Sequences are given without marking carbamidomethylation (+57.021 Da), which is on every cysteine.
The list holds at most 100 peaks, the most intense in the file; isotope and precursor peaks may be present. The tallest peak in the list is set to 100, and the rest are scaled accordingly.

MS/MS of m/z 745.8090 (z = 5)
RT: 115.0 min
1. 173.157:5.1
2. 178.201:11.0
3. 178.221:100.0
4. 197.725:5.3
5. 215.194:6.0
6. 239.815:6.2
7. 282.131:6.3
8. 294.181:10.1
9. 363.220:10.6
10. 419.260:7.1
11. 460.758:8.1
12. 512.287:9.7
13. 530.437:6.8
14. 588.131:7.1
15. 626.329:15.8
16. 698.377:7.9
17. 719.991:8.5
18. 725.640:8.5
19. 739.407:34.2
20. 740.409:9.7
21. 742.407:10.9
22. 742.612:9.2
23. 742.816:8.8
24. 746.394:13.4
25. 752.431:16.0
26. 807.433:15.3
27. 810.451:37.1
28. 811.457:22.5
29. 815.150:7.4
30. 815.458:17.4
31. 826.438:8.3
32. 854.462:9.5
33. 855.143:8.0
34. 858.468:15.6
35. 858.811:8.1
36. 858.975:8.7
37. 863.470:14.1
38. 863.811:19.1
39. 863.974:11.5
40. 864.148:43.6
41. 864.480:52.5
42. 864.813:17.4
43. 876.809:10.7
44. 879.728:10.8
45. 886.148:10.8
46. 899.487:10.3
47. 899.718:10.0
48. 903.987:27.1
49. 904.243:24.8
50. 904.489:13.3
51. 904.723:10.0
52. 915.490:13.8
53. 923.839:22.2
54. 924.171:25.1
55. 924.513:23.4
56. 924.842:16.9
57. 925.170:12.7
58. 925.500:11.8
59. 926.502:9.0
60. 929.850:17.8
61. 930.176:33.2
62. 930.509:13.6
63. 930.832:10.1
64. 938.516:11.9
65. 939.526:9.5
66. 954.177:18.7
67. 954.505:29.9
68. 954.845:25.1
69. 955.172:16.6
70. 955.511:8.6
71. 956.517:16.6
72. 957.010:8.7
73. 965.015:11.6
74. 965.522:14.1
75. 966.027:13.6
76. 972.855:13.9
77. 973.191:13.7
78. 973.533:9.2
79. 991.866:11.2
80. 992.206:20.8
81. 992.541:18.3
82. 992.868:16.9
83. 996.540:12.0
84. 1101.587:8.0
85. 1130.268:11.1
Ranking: {"IPKEQGVLSFWRGNLANVIRYFPTQALNFAFK": "90%"}
PTMs: none
Calculated mass: 3724.0042 Da
Precursor mass error: +1.2 ppm
Share of listed intensity explained: 40%
Neutral mass: 3724.009 Da
Order taken from the database: I1-V7, S9-L15, N17-V18, I19-T24, F29-A30, F31-K32
Assignments: y2 (294.18), y4 (512.29), y5 (626.33), y6 (739.41), y7 (810.45), y8 (938.52), y14++ (858.47), y16++ (965.02), y24+++ (954.18), y25+++ (991.87), b7 (752.43), b15++ (863.47), b24+++ (929.85), y15-NH3++ (899.49), y16-NH3++ (956.52), b15-H2O++ (854.46), b18-H2O++ (996.54), p-NH3^5 (742.41), y6 iso1 (740.41), p-NH3^5 iso1 (742.61), p-NH3^5 iso2 (742.82), y7 iso1 (811.46), y14++ iso1 (858.98), b15++ iso1 (863.97), y8 iso1 (939.53), y24+++ iso1 (954.51), y24+++ iso2 (954.85), y24+++ iso3 (955.17), y16-NH3++ iso1 (957.01), y16++ iso1 (965.52), y16++ iso2 (966.03), y25+++ iso1 (992.21), y25+++ iso2 (992.54), y25+++ iso3 (992.87)

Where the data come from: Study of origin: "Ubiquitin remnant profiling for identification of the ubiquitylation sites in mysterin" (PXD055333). The sample was prepared from Homo sapiens. Conditions of this sample: strain: HEK293T; material: cells; genotype: mysterin RING finger and RZ finger mutant (H4014N/H4509A) overexpression; extract: K-ε-GG ubiquitin remnant peptide enrichment. The proteins had been digested by trypsin. The fragmentation method was HCD, and the measurements were made on Orbitrap Fusion Lumos.